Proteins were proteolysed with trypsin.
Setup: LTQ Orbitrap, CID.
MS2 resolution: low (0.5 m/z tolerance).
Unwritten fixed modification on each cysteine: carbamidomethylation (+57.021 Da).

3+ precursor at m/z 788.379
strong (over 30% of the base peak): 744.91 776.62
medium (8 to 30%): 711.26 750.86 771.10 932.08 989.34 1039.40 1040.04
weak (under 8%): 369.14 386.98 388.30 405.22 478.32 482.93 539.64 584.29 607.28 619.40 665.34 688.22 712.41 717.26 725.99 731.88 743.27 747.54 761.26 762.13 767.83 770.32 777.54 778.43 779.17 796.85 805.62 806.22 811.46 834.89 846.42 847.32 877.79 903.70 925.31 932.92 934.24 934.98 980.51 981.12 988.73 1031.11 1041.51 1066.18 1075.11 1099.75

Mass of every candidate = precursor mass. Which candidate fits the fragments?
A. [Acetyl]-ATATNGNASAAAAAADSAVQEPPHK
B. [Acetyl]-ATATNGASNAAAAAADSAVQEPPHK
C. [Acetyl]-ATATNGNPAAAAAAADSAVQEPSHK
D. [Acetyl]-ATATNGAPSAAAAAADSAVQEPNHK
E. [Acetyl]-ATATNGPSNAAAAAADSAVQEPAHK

Answer: A
b and y ions that find a matching peak: 13 for A, 11 for B, 9 for C, 7 for D and 8 for E.

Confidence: 0.99
Peaks accounted for:
478.32 → y4
846.42 → y18 2+
903.70 → y19 2+
932.08 → y20 2+
989.34 → y21 2+
1039.40 → y22 2+
1075.11 → y23 2+
750.86 → y24 3+
1066.18 → y23-H2O 2+
711.26 → y23-H2O 3+
744.91 → y24-H2O 3+